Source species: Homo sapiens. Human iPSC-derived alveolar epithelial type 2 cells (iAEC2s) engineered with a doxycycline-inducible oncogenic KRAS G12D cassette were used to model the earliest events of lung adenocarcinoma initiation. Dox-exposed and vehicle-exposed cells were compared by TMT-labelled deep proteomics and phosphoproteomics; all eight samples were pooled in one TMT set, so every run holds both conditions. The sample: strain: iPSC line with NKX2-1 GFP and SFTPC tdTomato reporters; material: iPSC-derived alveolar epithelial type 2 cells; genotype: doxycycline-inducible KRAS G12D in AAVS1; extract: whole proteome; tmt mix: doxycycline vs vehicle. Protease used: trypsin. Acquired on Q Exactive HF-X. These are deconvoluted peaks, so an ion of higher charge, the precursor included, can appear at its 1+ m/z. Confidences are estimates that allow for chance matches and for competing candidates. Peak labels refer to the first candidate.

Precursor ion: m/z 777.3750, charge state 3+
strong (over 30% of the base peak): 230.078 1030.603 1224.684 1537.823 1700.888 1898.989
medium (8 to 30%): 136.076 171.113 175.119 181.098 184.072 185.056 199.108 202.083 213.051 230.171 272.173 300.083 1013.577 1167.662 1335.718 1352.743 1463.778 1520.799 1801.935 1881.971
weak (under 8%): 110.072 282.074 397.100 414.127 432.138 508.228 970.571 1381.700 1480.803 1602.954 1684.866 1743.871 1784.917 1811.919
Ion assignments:
y6+	1030.603
y11+	1537.823
b2+	230.078
y14+	1898.989
y12+	1700.888
y8+	1224.684
y13+	1801.935
a2+	202.083
y9+	1352.743
y6-NH3+	1013.577
y7+	1167.662
y1+	175.119
internal-PT-H2O	181.098
internal-PT-CO	171.113
internal-PT	199.108
whole tag	230.171
y11-NH3+	1520.799
y9-NH3+	1335.718
y14-NH3+	1881.971
b3-NH3+	300.083
b2-NH3+	213.051
y10-NH3+	1463.778
Y immonium	136.076
H immonium	110.072
y10+	1480.803
y13-NH3+	1784.917
b4-H2O+	414.127
b4+	432.138
First choice: NDSDPTYGQQGHPNTWK(+229.16)R
Est. probability: 99%
Other candidates: n/a
Calculated mass: 2329.1039 Da
Precursor error: -0.3 ppm
Bonds covered: 11 of 17
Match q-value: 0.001
Observed mass: 2329.103 Da
Residues the ladder does not order: N1-D2, S3-D4, P13-K17